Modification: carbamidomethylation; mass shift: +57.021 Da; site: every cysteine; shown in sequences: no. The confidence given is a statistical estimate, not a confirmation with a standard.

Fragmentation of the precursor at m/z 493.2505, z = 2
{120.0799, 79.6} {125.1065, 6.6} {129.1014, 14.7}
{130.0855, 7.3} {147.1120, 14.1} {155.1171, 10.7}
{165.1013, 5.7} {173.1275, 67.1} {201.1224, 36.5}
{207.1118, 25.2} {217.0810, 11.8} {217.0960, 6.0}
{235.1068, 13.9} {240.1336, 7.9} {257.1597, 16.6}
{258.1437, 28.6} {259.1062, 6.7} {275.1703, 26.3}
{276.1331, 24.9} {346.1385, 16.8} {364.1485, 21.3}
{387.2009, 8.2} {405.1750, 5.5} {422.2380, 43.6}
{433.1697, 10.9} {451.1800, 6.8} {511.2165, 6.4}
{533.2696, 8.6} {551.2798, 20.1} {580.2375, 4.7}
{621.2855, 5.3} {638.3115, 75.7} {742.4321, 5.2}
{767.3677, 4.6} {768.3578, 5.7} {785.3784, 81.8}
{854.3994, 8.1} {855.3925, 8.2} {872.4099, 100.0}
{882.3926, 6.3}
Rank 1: LSFSEFQK - 99%
Modifications: none; Formula: C46H68N10O14; Intensity explained: 92%; Backbone bonds with an ion: 7 of 7; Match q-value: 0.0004; Protein: UDP-glucose/GDP-mannose dehydrogenase (Fjoh_0356, A5FN34); Organism: Flavobacterium johnsoniae; Precursor neutral mass: 984.486 Da; Stretches of unproven order: none
Interpreted peaks:
120.0799: immonium F
129.1014: y1-H2O
130.0855: y1-NH3
147.1120: y1
173.1275: a2
201.1224: b2
207.1118: internal-SF-CO
217.0810: internal-SE
217.0960: internal-SF-H2O
235.1068: internal-SF
257.1597: y2-H2O
258.1437: y2-NH3
275.1703: y2
276.1331: internal-FQ
346.1385: internal-FSE-H2O
364.1485: internal-FSE
405.1750: internal-EFQ
422.2380: y3
451.1800: internal-SFSE
511.2165: internal-FSEF
533.2696: y4-H2O
551.2798: y4
621.2855: y5-NH3
638.3115: y5
767.3677: y6-H2O
768.3578: y6-NH3
785.3784: y6
854.3994: y7-H2O
855.3925: y7-NH3
872.4099: y7

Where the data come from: The sample was taken from Flavobacterium johnsoniae UW101. The sample: strain: UW101; material: soluble fraction; extract: SDS-PAGE gel bands, trypsin digest. The sample was digested using trypsin. Source instrument: Orbitrap Fusion Lumos.